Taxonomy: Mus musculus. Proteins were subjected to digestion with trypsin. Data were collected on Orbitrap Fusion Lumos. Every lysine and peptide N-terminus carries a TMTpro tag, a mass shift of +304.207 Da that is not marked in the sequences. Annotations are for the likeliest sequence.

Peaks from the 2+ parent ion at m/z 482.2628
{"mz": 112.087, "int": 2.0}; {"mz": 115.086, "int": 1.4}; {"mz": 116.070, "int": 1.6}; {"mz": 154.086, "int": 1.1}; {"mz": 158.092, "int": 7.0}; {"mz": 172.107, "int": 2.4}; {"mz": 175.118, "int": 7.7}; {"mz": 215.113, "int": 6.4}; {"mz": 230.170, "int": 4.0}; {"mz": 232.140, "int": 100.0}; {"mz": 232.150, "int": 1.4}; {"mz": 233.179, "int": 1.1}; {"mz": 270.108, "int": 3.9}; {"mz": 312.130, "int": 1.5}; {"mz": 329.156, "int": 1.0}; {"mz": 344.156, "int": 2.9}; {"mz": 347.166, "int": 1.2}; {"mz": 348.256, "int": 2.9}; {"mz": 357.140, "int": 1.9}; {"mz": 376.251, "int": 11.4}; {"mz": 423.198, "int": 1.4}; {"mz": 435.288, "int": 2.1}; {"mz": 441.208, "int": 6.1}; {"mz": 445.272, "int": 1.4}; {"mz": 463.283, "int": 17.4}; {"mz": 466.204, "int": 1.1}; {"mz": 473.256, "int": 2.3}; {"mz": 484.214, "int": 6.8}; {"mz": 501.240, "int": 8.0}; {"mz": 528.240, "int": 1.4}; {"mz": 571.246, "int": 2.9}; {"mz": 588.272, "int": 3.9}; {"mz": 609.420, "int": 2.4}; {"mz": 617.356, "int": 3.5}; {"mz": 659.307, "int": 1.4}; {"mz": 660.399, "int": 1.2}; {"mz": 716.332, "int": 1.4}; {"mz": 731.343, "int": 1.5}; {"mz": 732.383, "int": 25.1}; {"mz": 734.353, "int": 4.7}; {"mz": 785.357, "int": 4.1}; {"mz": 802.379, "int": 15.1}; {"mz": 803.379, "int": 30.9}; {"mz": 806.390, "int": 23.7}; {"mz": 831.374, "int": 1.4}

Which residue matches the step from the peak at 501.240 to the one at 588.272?
Difference 87.032, in line with serine (S) (residue mass 87.032).

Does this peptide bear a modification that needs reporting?
Nope.

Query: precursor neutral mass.
The neutral mass is 962.511 Da, from (m/z − 1.00728) × 2.

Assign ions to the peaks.
  175.118 y1
  232.140 y2
  347.166 y3
  501.240 y5
  588.272 y6
  376.251 b1
  463.283 b2
  617.356 b4
  732.383 b5
  158.092 y1-NH3
  215.113 y2-NH3
  329.156 y3-H2O
  484.214 y5-NH3
  571.246 y6-NH3
  445.272 b2-H2O
  348.256 a1
  435.288 a2
  473.256 precursor-H2O^2
  270.108 PGD internal
  357.140 SPGD internal
  112.087 imm. R-NH3

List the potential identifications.
ASPGDGR
Assignment confidence: confident, 98%